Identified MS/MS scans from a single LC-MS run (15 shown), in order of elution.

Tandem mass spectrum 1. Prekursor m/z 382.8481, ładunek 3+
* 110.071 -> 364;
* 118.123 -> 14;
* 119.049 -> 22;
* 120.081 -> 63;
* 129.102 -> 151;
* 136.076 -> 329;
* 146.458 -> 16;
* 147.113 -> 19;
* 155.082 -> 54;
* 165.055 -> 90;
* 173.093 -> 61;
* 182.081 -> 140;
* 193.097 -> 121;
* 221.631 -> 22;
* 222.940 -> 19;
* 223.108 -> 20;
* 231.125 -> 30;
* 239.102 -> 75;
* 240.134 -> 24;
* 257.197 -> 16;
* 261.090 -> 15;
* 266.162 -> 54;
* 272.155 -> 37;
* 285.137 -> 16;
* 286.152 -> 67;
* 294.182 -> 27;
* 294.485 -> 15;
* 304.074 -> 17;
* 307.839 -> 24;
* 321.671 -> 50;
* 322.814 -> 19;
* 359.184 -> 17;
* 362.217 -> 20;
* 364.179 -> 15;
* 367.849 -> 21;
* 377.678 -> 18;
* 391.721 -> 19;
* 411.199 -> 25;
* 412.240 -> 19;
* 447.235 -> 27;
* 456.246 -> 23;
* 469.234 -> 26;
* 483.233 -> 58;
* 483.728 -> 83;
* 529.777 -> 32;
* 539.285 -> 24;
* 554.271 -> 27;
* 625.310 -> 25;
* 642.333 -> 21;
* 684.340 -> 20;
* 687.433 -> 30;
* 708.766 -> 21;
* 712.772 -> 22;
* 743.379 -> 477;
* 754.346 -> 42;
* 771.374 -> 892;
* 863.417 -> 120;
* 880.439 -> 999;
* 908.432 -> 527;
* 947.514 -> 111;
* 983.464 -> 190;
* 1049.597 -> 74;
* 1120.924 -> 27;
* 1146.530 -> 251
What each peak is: 110.07 H immonium; 136.08 Y immonium; 182.08 y1; 221.63 b3^2; 239.10 y2; 286.15 b2; 321.67 b5^2; 377.68 b6-NH3^2; 483.23 b8^2; 554.27 b4-NH3; 625.31 b5-NH3; 642.33 b5; 743.38 a6; 754.35 b6-NH3; 771.37 b6; 880.44 a7; 908.43 b7; 1146.53 precursor
What it could be:
  REREAEHGY (0.99)
Mods: none; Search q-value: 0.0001

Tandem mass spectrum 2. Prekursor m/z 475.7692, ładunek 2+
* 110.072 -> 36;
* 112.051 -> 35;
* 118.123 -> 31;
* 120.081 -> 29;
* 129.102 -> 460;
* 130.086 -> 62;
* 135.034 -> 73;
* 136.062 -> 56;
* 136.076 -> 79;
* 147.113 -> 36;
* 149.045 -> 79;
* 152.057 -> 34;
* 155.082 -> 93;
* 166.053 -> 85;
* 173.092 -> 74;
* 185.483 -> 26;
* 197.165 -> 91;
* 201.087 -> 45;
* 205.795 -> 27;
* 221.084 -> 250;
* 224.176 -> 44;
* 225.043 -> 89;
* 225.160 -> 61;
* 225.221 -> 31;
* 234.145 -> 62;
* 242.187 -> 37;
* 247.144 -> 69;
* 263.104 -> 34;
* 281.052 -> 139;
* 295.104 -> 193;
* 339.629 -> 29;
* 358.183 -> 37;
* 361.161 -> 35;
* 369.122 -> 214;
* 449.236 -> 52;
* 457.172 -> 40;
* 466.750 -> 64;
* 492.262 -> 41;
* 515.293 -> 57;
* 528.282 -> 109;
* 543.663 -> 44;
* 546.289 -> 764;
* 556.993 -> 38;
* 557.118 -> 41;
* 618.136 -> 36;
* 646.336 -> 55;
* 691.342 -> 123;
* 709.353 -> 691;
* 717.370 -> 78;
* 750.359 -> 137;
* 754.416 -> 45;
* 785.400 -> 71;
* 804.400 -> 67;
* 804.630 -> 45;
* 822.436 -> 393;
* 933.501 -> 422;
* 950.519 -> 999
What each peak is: 129.10 y1-H2O; 130.09 y1-NH3; 136.08 Y immonium; 147.11 y1; 224.18 b2-H2O; 225.16 b2-NH3; 234.15 y2; 242.19 b2; 449.24 y5; 528.28 y6-H2O; 546.29 y6; 691.34 y7-H2O; 709.35 y7; 822.44 y8
What it could be:
  KLYPGTGSK (0.99)
Mods: none; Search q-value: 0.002; Species: Homo sapiens

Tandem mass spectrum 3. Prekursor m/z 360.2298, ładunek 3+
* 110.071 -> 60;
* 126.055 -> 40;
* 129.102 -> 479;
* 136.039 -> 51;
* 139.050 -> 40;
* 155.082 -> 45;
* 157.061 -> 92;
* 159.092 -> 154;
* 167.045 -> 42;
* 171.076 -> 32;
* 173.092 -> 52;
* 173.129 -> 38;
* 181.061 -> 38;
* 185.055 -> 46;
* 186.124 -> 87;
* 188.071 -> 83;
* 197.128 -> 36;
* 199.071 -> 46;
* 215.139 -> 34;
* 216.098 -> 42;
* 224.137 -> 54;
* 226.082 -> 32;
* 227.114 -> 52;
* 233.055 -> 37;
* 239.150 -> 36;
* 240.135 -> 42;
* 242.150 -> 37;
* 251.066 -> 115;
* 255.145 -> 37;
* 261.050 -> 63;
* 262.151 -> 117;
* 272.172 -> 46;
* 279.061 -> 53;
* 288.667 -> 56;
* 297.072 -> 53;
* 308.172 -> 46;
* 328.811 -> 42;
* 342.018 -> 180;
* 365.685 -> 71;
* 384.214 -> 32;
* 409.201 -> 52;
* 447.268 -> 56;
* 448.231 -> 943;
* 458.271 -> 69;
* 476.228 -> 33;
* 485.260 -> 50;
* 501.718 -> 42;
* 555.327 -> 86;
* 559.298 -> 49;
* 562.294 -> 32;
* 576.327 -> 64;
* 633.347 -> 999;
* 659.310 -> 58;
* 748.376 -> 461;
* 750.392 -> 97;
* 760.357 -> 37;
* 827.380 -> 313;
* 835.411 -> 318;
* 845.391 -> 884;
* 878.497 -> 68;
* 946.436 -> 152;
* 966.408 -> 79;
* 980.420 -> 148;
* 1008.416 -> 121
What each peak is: 186.12 y3^2; 255.15 y2-NH3; 272.17 y2; 458.27 y4; 555.33 y5
What it could be:
  KVKAPPSVPR (0.90)
Mods: none; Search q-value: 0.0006; Species: Homo sapiens
Likely also present: NESDGKSRW (3+), giving 448.23 y3; 576.33 y4; 633.35 y5; 748.38 y6; 835.41 y7

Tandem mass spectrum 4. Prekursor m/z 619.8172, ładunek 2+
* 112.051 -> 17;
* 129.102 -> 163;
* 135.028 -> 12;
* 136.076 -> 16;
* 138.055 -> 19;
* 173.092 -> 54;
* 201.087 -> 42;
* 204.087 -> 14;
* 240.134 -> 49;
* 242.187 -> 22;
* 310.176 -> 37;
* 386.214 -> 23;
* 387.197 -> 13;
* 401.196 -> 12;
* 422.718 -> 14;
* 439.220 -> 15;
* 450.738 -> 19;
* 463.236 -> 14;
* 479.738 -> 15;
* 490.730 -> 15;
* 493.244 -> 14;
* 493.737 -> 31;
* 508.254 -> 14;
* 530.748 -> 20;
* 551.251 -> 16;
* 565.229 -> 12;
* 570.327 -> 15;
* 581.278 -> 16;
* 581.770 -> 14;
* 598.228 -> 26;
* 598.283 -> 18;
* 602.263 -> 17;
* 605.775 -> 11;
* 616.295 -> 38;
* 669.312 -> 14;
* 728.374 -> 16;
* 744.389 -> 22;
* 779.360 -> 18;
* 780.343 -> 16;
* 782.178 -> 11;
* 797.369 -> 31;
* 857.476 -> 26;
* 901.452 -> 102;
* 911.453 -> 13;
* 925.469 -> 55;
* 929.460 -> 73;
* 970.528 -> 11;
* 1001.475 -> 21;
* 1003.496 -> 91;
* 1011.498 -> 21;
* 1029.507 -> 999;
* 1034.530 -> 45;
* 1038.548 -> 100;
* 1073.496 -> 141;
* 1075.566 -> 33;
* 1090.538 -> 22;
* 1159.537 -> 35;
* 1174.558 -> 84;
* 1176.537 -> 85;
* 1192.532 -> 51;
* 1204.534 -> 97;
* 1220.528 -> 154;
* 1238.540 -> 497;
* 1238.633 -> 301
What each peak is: 136.08 Y immonium; 173.09 a2; 201.09 b2; 310.18 y2; 439.22 y3; 463.24 y7^2; 570.33 b5; 669.31 y5; 779.36 y6-H2O; 780.34 y6-NH3; 797.37 y6; 911.45 b8-H2O; 925.47 y7; 929.46 b8; 1038.55 y8; 1238.63 precursor
What it could be:
  AEIKQTEEKY (0.90)
Mods: none; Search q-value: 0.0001; Species: Homo sapiens

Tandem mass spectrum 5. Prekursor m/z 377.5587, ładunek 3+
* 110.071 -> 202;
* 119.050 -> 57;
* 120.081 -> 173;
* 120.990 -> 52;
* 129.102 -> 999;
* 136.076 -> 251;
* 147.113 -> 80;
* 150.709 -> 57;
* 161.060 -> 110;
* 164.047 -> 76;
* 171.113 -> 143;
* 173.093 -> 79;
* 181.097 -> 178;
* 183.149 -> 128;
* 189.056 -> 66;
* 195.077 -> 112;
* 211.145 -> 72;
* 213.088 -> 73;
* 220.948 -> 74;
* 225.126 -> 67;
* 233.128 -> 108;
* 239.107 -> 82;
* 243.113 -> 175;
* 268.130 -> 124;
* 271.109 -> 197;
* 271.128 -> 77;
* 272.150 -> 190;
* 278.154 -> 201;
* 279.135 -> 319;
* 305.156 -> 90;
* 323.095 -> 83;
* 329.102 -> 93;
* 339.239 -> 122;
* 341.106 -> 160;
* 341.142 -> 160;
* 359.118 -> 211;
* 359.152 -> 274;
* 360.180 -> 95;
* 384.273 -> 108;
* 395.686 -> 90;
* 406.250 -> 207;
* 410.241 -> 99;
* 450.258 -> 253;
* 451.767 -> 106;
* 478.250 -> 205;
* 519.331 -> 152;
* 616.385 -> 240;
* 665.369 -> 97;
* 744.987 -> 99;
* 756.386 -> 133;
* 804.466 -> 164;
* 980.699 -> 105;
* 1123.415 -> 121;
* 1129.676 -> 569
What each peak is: 129.10 y1-H2O; 147.11 y1; 278.15 y2; 406.25 y3; 410.24 b4-H2O; 519.33 y4; 616.39 y5; 804.47 y7
What it could be:
  KTPTSPLKMK (0.90)
Mods: none; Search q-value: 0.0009; Species: Homo sapiens

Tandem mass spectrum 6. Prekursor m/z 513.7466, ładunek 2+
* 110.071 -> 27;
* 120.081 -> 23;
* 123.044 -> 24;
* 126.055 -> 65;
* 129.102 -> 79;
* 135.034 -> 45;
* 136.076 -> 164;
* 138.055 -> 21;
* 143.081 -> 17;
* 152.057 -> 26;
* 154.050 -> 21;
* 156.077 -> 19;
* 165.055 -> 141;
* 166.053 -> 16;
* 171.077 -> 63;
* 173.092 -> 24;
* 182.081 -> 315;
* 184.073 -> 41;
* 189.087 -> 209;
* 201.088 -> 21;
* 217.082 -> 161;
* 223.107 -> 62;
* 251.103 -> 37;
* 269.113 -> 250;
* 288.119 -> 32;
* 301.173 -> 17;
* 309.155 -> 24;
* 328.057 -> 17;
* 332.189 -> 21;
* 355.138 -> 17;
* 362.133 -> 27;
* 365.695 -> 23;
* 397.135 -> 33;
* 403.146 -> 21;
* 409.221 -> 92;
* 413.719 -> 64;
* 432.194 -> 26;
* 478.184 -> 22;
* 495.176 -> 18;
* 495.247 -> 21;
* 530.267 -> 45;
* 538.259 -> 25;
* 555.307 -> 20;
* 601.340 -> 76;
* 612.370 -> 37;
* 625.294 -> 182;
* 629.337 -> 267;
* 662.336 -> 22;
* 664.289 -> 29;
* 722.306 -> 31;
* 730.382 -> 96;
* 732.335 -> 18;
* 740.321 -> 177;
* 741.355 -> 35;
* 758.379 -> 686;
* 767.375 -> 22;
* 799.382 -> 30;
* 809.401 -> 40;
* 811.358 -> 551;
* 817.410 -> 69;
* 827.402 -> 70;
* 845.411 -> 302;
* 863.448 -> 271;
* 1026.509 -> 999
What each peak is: 136.08 Y immonium; 182.08 y1; 251.10 y2-H2O; 269.11 y2; 530.27 b5; 601.34 a6; 629.34 b6; 730.38 a7; 741.36 b7-NH3; 758.38 b7; 827.40 b8-H2O; 845.41 b8
What it could be:
  NARTSVESY (0.95)
Mods: none; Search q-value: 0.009; Species: Homo sapiens
Likely also present: SEADSESRF (2+), giving 217.08 b2; 288.12 b3; 403.15 b4; 409.22 y3; 538.26 y4; 625.29 y5; 740.32 y6; 811.36 y7

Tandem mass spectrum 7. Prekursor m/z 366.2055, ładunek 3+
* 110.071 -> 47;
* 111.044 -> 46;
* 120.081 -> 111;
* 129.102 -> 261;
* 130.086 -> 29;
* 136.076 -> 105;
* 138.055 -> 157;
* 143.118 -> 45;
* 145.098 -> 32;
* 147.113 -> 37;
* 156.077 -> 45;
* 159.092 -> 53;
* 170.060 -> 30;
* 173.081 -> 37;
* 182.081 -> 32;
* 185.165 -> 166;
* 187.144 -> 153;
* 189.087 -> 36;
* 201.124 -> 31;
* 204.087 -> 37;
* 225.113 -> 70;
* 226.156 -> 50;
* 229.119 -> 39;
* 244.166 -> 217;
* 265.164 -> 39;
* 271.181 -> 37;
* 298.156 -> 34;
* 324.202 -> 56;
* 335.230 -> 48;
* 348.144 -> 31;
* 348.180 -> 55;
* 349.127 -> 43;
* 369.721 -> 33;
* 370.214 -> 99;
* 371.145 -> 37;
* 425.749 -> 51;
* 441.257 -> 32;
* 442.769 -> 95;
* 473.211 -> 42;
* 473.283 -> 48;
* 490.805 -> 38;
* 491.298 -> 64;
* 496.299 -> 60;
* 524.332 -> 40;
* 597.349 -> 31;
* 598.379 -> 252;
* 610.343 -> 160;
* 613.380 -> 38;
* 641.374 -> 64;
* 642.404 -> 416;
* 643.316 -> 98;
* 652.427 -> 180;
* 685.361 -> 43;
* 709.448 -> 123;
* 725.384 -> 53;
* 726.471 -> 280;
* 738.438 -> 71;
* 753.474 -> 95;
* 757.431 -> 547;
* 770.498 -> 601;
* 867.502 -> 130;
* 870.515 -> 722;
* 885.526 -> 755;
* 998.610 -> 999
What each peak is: 110.07 H immonium; 145.10 a2; 156.08 y1; 159.09 W immonium; 369.72 y6^2; 496.30 y4; 610.34 y5; 738.44 y6
What it could be:
  ATWKNAIRH (0.90)
Mods: none; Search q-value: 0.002; Species: Homo sapiens

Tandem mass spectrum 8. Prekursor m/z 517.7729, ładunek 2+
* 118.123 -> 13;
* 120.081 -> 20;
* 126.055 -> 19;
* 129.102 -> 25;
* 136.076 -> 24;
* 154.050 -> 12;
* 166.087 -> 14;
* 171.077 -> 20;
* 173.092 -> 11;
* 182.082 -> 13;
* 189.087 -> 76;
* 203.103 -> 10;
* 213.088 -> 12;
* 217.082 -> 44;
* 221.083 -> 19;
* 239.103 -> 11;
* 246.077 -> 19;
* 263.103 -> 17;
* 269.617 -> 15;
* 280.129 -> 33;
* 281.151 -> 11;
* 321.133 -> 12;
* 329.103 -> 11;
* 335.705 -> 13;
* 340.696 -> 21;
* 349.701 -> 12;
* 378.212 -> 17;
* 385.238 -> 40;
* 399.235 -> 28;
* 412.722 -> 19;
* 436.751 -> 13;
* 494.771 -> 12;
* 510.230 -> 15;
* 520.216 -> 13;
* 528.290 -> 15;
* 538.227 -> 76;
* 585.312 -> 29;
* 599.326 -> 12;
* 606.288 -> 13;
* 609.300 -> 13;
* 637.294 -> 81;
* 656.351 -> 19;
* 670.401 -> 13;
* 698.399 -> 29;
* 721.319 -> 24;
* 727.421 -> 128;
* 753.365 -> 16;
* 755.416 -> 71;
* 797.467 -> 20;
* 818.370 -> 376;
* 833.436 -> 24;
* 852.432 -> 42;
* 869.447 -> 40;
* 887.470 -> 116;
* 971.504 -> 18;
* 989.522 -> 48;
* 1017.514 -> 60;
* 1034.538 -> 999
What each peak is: 120.08 F immonium; 166.09 y1; 263.10 y2-NH3; 280.13 y2; 378.21 b7^2; 528.29 b4; 599.33 b5; 656.35 b6; 727.42 a7; 755.42 b7; 852.43 b8-NH3; 1034.54 precursor
What it could be:
  RENKAGVNF (0.90)
Mods: none; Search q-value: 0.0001; Species: Homo sapiens

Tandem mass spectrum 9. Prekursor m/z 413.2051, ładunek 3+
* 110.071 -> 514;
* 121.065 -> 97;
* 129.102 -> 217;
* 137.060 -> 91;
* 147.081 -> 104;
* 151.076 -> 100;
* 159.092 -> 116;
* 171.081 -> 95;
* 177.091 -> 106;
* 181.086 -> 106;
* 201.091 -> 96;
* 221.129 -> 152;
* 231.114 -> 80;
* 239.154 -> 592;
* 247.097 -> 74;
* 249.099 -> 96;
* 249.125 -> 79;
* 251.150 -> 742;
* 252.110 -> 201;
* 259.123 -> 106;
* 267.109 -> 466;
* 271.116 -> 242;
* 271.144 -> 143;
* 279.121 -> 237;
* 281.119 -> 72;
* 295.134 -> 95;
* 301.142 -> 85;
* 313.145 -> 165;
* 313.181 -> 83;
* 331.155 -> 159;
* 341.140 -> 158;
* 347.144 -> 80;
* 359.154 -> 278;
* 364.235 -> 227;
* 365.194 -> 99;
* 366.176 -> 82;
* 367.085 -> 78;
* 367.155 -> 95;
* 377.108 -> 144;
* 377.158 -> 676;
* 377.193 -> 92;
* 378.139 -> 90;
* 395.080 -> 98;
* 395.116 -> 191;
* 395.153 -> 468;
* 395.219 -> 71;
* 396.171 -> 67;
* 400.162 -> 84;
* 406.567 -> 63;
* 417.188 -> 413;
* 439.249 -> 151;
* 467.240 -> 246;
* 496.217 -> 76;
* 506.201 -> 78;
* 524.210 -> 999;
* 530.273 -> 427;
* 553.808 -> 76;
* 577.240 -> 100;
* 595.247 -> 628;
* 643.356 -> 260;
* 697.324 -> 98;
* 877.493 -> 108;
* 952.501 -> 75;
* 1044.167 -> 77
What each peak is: 110.07 H immonium; 249.10 b2-H2O; 267.11 b2; 364.24 int ILH; 365.19 int LHN; 377.16 b3-H2O; 378.14 b3-NH3; 400.16 y3-NH3; 417.19 y3; 496.22 a4; 506.20 b4-H2O; 524.21 b4; 530.27 y4; 577.24 b5-H2O; 595.25 b5; 643.36 y5
What it could be:
  HEQEAILHNF (0.99)
Mods: none; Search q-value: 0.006; Species: Homo sapiens

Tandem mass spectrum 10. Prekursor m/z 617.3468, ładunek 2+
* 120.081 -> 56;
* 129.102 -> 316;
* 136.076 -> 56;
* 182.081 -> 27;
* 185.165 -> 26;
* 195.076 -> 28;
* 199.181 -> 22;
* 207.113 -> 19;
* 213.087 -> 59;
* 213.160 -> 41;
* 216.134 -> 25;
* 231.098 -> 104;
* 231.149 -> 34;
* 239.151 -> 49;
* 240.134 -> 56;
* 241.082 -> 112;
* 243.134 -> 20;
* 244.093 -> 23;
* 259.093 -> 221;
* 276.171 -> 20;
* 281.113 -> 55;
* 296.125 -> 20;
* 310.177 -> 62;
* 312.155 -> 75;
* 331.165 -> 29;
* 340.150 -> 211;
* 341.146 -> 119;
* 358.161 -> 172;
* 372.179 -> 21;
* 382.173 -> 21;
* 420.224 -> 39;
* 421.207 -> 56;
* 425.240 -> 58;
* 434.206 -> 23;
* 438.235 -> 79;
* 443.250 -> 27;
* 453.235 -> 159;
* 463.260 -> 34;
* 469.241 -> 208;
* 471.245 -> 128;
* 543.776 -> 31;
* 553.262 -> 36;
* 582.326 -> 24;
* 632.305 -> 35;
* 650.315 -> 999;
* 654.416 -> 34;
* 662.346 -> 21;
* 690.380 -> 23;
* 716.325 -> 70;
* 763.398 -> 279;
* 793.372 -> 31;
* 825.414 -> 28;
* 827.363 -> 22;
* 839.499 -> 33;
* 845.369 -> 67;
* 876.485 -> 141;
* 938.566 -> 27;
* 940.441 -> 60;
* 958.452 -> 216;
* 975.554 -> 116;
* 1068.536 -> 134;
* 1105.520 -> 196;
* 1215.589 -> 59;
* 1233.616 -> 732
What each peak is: 136.08 Y immonium; 182.08 y1; 240.13 b2-H2O; 296.13 y2; 312.16 b3-NH3; 425.24 b4-NH3; 654.42 b6; 839.50 b8; 938.57 b9
What it could be:
  KEAIIVGQVNY (0.90)
Mods: none; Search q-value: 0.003; Species: Homo sapiens
Likely also present: EEVLIPDQKY (2+), giving 259.09 b2; 310.18 y2; 358.16 b3; 438.24 y3; 471.25 b4; 553.26 y4; 650.32 y5; 763.40 y6; 876.49 y7; 975.55 y8

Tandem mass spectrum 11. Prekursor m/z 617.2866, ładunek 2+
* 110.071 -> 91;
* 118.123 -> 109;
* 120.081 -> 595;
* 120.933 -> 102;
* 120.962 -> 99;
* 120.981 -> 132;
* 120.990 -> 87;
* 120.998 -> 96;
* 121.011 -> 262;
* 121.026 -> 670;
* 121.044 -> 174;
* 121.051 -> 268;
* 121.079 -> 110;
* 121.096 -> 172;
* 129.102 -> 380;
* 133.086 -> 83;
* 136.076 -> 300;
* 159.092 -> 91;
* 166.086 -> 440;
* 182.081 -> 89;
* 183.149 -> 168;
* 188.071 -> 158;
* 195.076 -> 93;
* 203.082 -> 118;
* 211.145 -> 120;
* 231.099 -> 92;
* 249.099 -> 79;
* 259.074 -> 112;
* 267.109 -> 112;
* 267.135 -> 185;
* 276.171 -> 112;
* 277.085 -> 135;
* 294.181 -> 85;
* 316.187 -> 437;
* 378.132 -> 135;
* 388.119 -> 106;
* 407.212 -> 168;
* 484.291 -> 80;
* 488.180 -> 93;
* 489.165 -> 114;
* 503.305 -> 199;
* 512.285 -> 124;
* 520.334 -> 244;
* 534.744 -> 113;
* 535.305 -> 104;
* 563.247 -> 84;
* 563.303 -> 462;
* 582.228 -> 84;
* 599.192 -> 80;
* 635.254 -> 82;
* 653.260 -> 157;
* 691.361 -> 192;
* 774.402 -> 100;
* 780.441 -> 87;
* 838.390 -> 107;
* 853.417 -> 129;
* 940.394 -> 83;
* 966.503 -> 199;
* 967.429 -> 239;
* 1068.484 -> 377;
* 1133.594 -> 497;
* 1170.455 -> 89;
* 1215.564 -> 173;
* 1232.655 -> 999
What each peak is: 120.08 F immonium; 166.09 y1; 267.14 y2; 276.17 b2; 378.13 int M[+15.9949]ET; 407.21 b3; 534.74 b9^2; 535.31 a5; 563.30 b5; 653.26 y5-H2O; 691.36 b6; 774.40 b7-CH4SO; 838.39 b7; 940.39 y8-H2O; 967.43 b8; 1068.48 b9
What it could be:
  KFMGVQM[+15.9949]ETF (0.99)
Mods: oxidation on M7; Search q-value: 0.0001; Species: Homo sapiens

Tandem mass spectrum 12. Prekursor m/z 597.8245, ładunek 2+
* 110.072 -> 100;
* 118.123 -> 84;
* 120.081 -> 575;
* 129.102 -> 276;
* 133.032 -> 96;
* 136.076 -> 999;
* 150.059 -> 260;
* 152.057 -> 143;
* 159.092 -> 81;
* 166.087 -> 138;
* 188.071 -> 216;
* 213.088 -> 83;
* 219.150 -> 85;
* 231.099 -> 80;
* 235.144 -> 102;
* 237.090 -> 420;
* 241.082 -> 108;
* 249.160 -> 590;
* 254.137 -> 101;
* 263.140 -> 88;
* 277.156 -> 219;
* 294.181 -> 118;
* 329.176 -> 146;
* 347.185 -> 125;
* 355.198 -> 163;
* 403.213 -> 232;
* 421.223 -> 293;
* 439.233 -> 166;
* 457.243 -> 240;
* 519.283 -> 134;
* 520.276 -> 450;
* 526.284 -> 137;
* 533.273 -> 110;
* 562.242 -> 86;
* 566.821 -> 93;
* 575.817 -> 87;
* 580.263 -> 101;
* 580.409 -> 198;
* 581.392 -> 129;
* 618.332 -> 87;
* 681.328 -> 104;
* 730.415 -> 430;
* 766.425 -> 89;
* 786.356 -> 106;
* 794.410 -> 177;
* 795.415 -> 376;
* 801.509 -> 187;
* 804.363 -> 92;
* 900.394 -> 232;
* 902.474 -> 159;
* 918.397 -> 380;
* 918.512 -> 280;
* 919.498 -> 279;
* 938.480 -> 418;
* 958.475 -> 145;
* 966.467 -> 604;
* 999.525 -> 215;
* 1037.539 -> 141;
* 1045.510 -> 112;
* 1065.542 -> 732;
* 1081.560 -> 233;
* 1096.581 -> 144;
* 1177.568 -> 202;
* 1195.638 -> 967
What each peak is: 120.08 F immonium; 136.08 Y immonium; 166.09 y1; 249.16 a2; 277.16 b2; 294.18 y2; 355.20 int PEK; 520.28 y4; 730.42 y6; 1081.56 y9
What it could be:
  IYSTPLPEKF (0.99)
Mods: none; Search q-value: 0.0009; Species: Homo sapiens

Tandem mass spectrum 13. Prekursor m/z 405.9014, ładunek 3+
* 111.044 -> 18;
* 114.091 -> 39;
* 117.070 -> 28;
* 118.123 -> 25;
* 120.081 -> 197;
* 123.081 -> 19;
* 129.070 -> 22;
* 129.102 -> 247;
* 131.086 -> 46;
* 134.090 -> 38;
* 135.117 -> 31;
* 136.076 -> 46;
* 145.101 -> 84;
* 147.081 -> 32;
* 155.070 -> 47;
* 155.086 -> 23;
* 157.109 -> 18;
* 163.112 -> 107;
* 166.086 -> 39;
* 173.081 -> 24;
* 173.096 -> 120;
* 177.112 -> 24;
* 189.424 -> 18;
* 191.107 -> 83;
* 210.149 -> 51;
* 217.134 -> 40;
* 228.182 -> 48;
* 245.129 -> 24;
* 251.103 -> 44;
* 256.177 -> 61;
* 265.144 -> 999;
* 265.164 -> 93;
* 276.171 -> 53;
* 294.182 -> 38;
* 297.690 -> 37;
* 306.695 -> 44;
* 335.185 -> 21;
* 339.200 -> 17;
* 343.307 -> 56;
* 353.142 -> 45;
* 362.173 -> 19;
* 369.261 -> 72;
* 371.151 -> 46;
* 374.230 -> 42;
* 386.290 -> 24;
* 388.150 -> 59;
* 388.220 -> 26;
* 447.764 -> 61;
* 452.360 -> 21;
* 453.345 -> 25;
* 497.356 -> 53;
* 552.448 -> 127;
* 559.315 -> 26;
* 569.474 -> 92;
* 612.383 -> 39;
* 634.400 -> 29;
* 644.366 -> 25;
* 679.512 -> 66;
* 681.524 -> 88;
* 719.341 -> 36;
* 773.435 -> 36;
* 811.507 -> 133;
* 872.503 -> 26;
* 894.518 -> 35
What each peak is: 120.08 b2-NH3^2; 136.08 Y immonium; 166.09 y1; 228.18 a2; 256.18 b2; 276.17 y2-H2O; 294.18 y2; 297.69 b5-H2O^2; 306.70 b5^2; 369.26 b3; 497.36 b4; 612.38 b5; 719.34 y5
What it could be:
  RVLKDYFKF (0.99)
Mods: none; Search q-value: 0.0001; Species: Homo sapiens

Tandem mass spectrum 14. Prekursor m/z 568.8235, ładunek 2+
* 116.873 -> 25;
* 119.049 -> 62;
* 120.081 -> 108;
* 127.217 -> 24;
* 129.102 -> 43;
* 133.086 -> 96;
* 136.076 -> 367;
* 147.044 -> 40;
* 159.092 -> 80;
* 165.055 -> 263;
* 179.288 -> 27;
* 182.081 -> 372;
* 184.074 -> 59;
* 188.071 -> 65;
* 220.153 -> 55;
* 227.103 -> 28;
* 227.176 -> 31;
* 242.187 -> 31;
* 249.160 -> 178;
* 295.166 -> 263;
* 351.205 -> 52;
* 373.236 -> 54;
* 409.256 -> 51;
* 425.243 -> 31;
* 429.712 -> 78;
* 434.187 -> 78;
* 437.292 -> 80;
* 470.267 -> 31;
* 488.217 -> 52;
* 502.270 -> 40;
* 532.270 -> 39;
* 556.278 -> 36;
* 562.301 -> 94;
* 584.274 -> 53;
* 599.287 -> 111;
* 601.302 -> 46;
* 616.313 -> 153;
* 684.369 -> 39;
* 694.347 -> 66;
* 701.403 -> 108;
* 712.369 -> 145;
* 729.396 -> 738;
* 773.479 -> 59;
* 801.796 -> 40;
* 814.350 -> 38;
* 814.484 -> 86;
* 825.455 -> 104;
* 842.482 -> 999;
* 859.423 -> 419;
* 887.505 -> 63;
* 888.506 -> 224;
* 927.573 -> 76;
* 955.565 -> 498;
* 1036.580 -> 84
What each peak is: 136.08 Y immonium; 182.08 y1; 227.18 int IL; 242.19 b2; 295.17 y2; 488.22 int LMEN; 502.27 b4; 599.29 b5-NH3; 616.31 b5; 701.40 a6; 712.37 b6-NH3; 729.40 b6; 814.48 a7; 825.46 b7-NH3; 842.48 b7; 927.57 a8; 955.57 b8
What it could be:
  KLMENILLY (0.99)
Mods: none; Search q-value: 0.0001; Species: Homo sapiens

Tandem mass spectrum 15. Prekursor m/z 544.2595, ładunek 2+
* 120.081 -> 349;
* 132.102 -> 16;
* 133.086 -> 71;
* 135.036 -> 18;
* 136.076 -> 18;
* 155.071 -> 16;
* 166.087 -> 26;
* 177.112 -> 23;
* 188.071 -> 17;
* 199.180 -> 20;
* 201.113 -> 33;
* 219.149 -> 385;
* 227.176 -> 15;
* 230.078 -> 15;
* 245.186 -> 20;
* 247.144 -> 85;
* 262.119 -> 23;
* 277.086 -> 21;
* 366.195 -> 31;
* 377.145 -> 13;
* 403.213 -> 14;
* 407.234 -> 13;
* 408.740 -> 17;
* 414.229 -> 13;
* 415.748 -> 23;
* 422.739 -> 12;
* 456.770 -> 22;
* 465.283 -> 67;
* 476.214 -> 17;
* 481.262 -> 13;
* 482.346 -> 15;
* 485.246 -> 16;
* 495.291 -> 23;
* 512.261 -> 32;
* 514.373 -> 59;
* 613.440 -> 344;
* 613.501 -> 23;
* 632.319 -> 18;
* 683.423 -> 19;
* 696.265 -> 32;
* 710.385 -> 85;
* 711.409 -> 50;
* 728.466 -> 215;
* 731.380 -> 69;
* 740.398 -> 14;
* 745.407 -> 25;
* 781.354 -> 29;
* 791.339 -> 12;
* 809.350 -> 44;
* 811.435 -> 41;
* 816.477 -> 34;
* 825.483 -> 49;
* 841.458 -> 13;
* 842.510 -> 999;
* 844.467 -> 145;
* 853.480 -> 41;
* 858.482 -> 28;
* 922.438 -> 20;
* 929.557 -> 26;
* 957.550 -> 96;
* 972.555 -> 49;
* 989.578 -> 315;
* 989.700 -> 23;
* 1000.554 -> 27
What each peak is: 132.10 y1; 227.18 y2-H2O; 245.19 y2; 277.09 b2; 512.26 precursor-CH4SO^2; 710.39 y6; 811.44 y7
What it could be:
  M[+15.9949]ETEHQALL (0.90)
Mods: oxidation on M1; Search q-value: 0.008; Species: Homo sapiens
Likely also present: VFNDVRLLL (2+), giving 247.14 b2; 476.21 b4; 514.37 y4; 613.44 y5; 728.47 y6; 731.38 b6; 842.51 y7; 844.47 b7; 957.55 b8; 989.58 y8

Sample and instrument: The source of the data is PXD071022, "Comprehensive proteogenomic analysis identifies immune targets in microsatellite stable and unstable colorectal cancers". This sample is of Homo sapiens origin. Sample conditions: material: primary tumor tissue (sigmoid colon); clinical group: colon adenocarcinoma; extract: HLA class I peptides (W6/32 immunoprecipitation). Data were acquired on peptides that had not been treated with a protease. Which instrument? Orbitrap Ascend.